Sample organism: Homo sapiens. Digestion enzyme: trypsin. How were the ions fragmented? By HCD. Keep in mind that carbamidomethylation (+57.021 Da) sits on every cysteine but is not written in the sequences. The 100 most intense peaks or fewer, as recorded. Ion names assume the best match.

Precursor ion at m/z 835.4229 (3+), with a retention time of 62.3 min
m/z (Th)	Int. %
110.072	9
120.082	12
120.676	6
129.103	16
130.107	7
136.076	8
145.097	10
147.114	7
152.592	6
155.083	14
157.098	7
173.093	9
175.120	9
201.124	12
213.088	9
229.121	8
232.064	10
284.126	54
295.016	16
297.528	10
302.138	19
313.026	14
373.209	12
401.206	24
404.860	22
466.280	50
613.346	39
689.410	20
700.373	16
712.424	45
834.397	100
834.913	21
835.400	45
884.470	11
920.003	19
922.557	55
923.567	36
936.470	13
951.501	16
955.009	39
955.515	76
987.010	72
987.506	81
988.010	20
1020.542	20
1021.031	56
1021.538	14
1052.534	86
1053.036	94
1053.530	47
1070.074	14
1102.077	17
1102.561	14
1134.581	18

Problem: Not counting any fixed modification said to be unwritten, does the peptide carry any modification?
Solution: Yes. Modification entry: oxidation on M8.

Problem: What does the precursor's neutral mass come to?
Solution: The neutral mass is 2503.247 Da, from (m/z − 1.00728) × 3.

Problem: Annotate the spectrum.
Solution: imm F = 120.082, a2 = 145.097, b2-H2O = 155.083, b2 = 173.093, y1 = 175.120, int EV-CO = 201.124, int EV = 229.121, b3-H2O = 284.126, b3 = 302.138, a4 = 373.209, b4 = 401.206, y4 = 466.280, y5 = 613.346, y12 2+ = 689.410, y6 = 712.424, y8 = 922.557, y8 13C = 923.567, y16 2+ = 951.501, y17-CH4SO 2+ = 955.009, y17-CH4SO 2+ 13C = 955.515, y17 2+ = 987.010, y17 2+ 13C = 987.506, y17 2+ 13C2 = 988.010, y18 2+ = 1052.534, y18 2+ 13C = 1053.036, y18 2+ 13C2 = 1053.530, y19 2+ = 1102.077

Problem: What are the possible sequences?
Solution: ATEVMADM(ox)FDGRLEPIVFPPPR
Posterior probability: 0.99

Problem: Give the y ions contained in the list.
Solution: y1, y4, y5, y6, y8, y12, y16, y17, y18 and y19.

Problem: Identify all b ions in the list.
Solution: b2, b3 and b4.